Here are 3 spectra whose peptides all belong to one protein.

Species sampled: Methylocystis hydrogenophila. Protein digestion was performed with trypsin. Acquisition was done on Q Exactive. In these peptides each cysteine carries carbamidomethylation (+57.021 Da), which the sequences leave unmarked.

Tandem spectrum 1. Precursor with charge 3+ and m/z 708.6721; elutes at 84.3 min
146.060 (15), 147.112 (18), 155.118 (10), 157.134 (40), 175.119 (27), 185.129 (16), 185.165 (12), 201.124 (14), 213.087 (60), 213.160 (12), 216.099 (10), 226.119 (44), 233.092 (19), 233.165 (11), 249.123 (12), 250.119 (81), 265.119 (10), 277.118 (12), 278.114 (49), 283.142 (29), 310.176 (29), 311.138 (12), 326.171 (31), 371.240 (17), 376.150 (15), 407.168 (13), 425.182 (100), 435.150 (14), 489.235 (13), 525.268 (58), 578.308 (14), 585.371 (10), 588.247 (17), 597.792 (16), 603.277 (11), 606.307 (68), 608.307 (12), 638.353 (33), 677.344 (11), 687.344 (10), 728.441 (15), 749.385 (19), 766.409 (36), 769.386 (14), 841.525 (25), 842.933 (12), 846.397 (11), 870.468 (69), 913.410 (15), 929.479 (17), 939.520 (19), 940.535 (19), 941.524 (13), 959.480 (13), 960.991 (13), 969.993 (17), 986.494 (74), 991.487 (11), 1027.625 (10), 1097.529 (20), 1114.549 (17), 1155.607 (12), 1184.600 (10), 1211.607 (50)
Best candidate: NYFYPDLPQGYQISQYK
Confidence: high, 99%
Annotation: {"y1": 147.112, "internal IS": 201.124, "internal PD": 213.087, "internal SQ": 216.099, "internal PQ": 226.119, "a2": 250.119, "b2": 278.114, "internal PQG": 283.142, "y2": 310.176, "internal YF": 311.138, "internal PDL": 326.171, "internal YPD": 376.150, "b3-18": 407.168, "b3": 425.182, "internal YPDL": 489.235, "y4": 525.268, "b4": 588.247, "y10-17^2": 597.792, "y10^2": 606.307, "internal PDLPQG": 608.307, "y5": 638.353, "internal PQGYQI": 687.344, "y6-17": 749.385, "y6": 766.409, "b7": 913.410, "y7": 929.479, "y8": 986.494, "y9-17": 1097.529, "y9": 1114.549, "y10": 1211.607}

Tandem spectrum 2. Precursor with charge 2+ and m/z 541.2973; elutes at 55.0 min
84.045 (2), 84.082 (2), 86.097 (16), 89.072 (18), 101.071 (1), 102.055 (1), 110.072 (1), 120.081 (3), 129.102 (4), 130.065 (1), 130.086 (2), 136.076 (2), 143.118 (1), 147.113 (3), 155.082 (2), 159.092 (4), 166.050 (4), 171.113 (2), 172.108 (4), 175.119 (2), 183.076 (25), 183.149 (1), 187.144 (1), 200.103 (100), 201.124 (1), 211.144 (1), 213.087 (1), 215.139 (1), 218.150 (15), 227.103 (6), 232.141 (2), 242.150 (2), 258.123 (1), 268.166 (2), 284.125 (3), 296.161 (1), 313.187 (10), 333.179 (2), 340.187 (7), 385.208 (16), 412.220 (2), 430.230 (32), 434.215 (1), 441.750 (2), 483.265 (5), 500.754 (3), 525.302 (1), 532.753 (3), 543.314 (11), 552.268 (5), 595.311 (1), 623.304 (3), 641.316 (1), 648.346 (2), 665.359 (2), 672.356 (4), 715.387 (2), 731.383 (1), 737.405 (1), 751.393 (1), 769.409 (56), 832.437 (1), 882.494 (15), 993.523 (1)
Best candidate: AQLPELPDAK
Confidence: high, 99%
Annotation: {"imm E-18": 84.045, "imm K-17": 84.082, "imm L/I": 86.097, "imm Q": 101.071, "imm E": 102.055, "y1-18": 129.102, "y1-17": 130.086, "y1": 147.113, "a2": 172.108, "b2-17": 183.076, "internal LP-28": 183.149, "b2": 200.103, "y2-17": 201.124, "internal LP": 211.144, "internal PD": 213.087, "y2": 218.150, "internal PE": 227.103, "internal QL": 242.150, "internal PDA": 284.125, "b3-17": 296.161, "b3": 313.187, "y3": 333.179, "internal LPE": 340.187, "y7^2": 385.208, "y4-18": 412.220, "y4": 430.230, "y8^2": 441.750, "y5-18": 525.302, "y5": 543.314, "internal PELPD": 552.268, "internal PELPDA": 623.304, "y6": 672.356, "y7-18": 751.393, "y7": 769.409, "y8": 882.494, "y9-17": 993.523}

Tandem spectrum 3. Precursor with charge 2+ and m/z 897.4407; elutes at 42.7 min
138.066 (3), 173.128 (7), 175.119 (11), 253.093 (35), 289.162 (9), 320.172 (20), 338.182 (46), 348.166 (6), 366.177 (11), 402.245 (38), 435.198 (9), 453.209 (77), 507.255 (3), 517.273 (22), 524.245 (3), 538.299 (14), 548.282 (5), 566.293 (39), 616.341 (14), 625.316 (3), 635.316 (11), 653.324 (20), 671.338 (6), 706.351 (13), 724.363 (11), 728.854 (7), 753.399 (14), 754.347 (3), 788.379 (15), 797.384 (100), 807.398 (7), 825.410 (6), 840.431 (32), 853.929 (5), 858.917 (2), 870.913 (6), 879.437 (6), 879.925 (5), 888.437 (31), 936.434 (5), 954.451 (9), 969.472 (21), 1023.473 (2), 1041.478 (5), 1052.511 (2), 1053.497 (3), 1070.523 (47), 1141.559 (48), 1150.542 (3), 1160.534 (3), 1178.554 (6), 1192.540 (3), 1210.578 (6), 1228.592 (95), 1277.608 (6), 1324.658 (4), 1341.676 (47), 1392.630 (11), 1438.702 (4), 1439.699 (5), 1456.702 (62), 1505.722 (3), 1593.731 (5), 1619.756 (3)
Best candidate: SLHDLSATESHVDLNR
Confidence: high, 99%
Annotation: {"a2": 173.128, "y1": 175.119, "internal HD": 253.093, "y2": 289.162, "b3-18": 320.172, "b3": 338.182, "internal LHD": 366.177, "y3": 402.245, "b4-18": 435.198, "b4": 453.209, "y4": 517.273, "a5": 538.299, "b5-18": 548.282, "b5": 566.293, "y5": 616.341, "b6-18": 635.316, "b6": 653.324, "y12^2": 671.338, "b7-18": 706.351, "b7": 724.363, "y13^2": 728.854, "y6": 753.399, "y14-18^2": 788.379, "y14^2": 797.384, "b8-18": 807.398, "b8": 825.410, "y7": 840.431, "y15^2": 853.929, "parent-18^2": 888.437, "b9-18": 936.434, "b9": 954.451, "y8": 969.472, "b10-18": 1023.473, "b10": 1041.478, "y9-18": 1052.511, "y9-17": 1053.497, "y9": 1070.523, "y10": 1141.559, "b11-18": 1160.534, "y11-18": 1210.578, "y11": 1228.592, "b12": 1277.608, "y12-17": 1324.658, "y12": 1341.676, "b13": 1392.630, "y13-18": 1438.702, "y13-18 M+1": 1439.699, "y13": 1456.702, "b14": 1505.722, "b15": 1619.756}

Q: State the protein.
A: Aspartyl/glutamyl-tRNA(Asn/Gln) amidotransferase subunit B (gatB, A0ABX6EMG2, Methylocystis rosea).

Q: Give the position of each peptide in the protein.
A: NYFYPDLPQGYQISQYK (95-111), SLHDLSATESHVDLNR (146-161), AQLPELPDAK (307-316).

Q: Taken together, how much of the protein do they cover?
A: Sequence coverage: 43/489 residues, 9%.